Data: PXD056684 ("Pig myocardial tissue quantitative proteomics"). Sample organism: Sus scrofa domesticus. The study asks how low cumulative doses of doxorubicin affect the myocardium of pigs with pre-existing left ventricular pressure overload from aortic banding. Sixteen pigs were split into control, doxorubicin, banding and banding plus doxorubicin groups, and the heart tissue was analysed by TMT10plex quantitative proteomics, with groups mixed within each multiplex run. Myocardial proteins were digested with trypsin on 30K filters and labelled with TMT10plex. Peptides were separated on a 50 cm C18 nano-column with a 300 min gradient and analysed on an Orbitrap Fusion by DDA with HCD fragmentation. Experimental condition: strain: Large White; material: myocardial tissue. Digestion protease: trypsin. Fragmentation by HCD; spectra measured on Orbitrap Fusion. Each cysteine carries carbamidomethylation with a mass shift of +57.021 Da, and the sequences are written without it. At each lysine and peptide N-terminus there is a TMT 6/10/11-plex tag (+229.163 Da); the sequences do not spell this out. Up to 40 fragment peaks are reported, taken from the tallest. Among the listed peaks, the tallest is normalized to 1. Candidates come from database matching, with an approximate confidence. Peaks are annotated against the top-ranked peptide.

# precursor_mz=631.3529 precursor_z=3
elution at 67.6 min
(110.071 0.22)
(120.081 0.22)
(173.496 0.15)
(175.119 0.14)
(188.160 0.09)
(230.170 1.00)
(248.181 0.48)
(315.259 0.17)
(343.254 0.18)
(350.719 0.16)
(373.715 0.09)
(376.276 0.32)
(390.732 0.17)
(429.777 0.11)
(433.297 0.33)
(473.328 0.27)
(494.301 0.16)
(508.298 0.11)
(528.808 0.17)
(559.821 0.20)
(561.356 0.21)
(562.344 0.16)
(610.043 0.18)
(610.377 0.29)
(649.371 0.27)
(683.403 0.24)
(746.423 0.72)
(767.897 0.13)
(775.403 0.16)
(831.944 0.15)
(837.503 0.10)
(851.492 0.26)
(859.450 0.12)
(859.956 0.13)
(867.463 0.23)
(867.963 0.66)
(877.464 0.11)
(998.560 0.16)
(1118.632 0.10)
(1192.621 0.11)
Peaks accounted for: 376.276 is y1, 433.297 is y2, 562.344 is y3, 649.371 is y4, 746.423 is y5, 373.715 is y5²⁺, 877.464 is y6, 1192.621 is y9, 775.403 is y12²⁺, 343.254 is b1, 350.719 is b4²⁺, 508.298 is b7²⁺, 859.450 is y6-H2O, 683.403 is b4-NH3, 390.732 is b5-NH3²⁺, 851.492 is b6-NH3, 998.560 is b7-NH3, 315.259 is a1, 120.081 is Imm-F, 230.170 is whole tag
Hits: {"LSNRPAFMPSEGK": "uncertain", "ISNRPAFMPSEGK": "uncertain"}
Observed mass: 1891.037 Da